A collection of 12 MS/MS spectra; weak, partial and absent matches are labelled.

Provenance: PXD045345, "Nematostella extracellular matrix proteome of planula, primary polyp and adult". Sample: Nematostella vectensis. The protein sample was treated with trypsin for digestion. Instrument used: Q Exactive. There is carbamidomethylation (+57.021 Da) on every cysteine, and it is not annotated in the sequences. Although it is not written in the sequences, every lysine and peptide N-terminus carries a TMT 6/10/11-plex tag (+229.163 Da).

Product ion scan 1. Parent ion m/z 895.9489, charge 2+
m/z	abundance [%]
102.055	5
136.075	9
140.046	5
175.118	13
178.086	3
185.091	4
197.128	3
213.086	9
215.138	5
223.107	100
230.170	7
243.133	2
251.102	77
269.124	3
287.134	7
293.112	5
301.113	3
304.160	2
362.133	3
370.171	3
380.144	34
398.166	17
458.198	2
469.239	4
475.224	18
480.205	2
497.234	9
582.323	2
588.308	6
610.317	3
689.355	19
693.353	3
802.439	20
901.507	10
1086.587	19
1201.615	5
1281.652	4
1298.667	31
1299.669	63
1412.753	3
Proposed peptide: unidentified

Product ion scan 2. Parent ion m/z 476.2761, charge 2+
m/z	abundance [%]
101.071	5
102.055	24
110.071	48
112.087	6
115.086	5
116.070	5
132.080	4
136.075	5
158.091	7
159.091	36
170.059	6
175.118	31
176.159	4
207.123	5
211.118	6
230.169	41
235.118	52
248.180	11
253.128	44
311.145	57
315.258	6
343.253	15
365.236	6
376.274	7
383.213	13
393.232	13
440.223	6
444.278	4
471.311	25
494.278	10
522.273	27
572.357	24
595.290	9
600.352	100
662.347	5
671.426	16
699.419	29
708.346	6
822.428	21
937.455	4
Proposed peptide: not identified

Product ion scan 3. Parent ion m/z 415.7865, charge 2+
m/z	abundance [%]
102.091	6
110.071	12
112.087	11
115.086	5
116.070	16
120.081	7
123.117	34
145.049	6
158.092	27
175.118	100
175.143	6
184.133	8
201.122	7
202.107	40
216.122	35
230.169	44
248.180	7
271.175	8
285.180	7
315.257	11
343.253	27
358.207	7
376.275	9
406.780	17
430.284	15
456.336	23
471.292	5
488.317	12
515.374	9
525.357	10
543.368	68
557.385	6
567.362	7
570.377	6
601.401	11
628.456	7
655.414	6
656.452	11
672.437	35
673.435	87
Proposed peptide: unassigned

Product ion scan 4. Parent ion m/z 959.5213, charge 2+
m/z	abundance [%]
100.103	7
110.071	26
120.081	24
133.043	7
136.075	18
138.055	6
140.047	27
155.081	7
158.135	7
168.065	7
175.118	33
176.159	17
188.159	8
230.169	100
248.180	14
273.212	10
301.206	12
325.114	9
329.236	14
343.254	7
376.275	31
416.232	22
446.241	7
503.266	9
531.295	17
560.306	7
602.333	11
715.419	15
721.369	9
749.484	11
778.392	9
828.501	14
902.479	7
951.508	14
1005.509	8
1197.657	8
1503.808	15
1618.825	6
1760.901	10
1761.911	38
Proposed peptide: not identified

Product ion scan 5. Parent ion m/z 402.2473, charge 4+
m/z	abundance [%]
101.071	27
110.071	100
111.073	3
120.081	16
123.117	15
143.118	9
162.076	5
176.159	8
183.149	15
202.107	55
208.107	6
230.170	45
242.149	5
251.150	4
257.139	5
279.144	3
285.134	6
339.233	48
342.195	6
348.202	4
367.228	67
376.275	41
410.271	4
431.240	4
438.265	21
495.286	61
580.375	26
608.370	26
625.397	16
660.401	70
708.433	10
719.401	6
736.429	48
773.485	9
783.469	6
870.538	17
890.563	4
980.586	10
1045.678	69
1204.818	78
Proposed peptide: HAGLQPIHFK
Estimated confidence: 99%
Chemical formula: C70[13C]8H122N18[15N]2O16
Precursor mass error: +2.7 ppm
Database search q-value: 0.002
Peak labels: 101.071 (imm Q) | 110.071 (imm H) | 111.073 (imm H isotope) | 120.081 (imm F) | 230.170 (intact tag) | 242.149 (LQ internal) | 251.150 (IH internal) | 257.139 (HF-CO internal) | 285.134 (HF internal) | 339.233 (a1) | 348.202 (PIH internal) | 367.228 (b1) | 376.275 (y1) | 410.271 (a2) | 438.265 (b2) | 495.286 (b3) | 580.375 (a4) | 608.370 (b4) | 660.401 (y3) | 708.433 (a5) | 719.401 (b5-NH3) | 736.429 (b5) | 773.485 (y4) | 870.538 (y5)

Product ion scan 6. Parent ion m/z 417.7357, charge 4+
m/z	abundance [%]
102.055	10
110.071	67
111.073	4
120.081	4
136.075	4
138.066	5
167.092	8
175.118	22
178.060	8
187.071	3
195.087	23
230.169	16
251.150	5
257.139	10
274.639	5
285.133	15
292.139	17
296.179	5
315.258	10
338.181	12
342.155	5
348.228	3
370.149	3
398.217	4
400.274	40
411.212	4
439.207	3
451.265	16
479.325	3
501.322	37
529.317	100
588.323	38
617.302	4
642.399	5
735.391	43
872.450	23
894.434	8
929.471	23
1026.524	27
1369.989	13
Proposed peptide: IGELPGHFHLYR
Estimated confidence: 99%
Chemical formula: C76[13C]4H119N20[15N]O18
Precursor mass error: -0.6 ppm
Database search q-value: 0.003
Peak labels: 102.055 (imm E) | 110.071 (imm H) | 111.073 (imm H isotope) | 120.081 (imm F) | 136.075 (imm Y) | 167.092 (GH-CO internal) | 175.118 (y1) | 187.071 (GE internal) | 195.087 (GH internal) | 230.169 (intact tag) | 251.150 (HL internal) | 257.139 (HF-CO internal) | 285.133 (HF internal) | 292.139 (PGH internal) | 315.258 (a1) | 338.181 (y2) | 342.155 (GHF internal) | 398.217 (FHL internal) | 400.274 (b2) | 439.207 (PGHF internal) | 451.265 (y3) | 501.322 (a3) | 529.317 (b3) | 588.323 (y4) | 642.399 (b4) | 735.391 (y5) | 872.450 (y6) | 929.471 (y7) | 1026.524 (y8)

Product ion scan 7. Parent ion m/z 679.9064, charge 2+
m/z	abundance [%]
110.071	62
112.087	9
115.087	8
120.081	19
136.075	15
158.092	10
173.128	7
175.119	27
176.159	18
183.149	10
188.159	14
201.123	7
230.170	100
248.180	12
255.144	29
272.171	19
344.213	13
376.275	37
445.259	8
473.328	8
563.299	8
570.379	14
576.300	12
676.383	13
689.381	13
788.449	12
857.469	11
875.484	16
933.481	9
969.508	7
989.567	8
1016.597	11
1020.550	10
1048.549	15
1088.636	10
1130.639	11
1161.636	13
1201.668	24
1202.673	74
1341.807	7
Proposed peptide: NTMLVSLVPR
Estimated confidence: 98%
Chemical formula: C57[13C]4H108N15[15N]O16S
Precursor mass error: +2.1 ppm
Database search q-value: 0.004
Peak labels: 112.087 (imm R-NH3) | 158.092 (y1-NH3) | 175.119 (y1) | 230.170 (intact tag) | 255.144 (y2-NH3) | 272.171 (y2) | 344.213 (b1) | 445.259 (b2) | 576.300 (b3) | 689.381 (b4) | 788.449 (b5) | 857.469 (b6-H2O) | 875.484 (b6)

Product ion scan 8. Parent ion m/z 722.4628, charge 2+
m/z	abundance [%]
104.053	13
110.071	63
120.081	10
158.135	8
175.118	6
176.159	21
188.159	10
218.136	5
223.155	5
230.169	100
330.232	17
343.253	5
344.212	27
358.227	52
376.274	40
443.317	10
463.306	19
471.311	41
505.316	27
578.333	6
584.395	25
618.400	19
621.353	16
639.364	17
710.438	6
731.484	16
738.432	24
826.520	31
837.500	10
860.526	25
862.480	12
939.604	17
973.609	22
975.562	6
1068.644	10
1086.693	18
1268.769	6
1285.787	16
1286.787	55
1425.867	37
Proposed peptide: QLIELIEK
Estimated confidence: 99%
Chemical formula: C61[13C]8H120N12[15N]2O18
Precursor mass error: -0.3 ppm
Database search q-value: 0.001
Peak labels: 230.169 (intact tag) | 330.232 (a1) | 358.227 (b1) | 376.274 (y1) | 443.317 (a2) | 471.311 (b2) | 505.316 (y2) | 584.395 (b3) | 618.400 (y3) | 731.484 (y4) | 826.520 (b5) | 860.526 (y5) | 939.604 (b6) | 973.609 (y6) | 1068.644 (b7) | 1086.693 (y7)

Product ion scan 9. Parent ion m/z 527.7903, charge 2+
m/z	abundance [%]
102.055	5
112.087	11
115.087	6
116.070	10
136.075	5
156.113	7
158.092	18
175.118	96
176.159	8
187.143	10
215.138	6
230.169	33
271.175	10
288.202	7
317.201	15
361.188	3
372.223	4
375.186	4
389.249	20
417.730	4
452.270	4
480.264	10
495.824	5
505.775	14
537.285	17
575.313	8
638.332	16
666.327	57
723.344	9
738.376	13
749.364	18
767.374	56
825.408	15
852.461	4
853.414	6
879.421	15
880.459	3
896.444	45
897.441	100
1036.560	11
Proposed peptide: unidentified

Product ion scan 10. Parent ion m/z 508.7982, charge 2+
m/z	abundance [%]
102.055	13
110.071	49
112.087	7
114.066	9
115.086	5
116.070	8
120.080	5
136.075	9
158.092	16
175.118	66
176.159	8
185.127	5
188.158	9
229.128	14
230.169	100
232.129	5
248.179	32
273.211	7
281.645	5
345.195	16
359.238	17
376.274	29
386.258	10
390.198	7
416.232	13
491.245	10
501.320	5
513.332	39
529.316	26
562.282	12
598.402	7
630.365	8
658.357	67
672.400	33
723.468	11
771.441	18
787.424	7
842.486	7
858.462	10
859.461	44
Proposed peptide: DALEALR
Estimated confidence: 50%
Other contenders: DALELAR 10%
Peak labels (best match): 102.055 (imm E) | 112.087 (imm R-NH3) | 158.092 (y1-NH3) | 175.118 (y1) | 230.169 (intact tag) | 345.195 (b1) | 359.238 (y3) | 416.232 (b2) | 501.320 (a3) | 529.316 (b3) | 630.365 (a4) | 658.357 (b4) | 672.400 (y6) | 842.486 (b6)

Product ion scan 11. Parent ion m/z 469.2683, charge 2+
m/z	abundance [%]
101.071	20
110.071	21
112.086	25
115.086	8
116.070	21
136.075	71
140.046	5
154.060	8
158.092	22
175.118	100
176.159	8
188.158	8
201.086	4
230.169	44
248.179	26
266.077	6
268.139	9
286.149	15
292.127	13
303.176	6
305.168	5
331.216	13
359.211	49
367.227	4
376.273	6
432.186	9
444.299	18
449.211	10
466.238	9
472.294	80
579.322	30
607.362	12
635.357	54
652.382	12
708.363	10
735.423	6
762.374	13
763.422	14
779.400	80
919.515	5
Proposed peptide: unidentified

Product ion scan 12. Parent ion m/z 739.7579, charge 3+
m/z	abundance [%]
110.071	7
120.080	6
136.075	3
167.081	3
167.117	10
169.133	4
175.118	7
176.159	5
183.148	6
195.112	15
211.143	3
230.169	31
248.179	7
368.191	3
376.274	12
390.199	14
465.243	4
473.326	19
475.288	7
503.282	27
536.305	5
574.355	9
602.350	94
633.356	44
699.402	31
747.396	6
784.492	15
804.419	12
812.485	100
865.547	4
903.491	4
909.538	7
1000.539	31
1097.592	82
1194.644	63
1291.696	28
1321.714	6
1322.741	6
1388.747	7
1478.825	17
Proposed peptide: unknown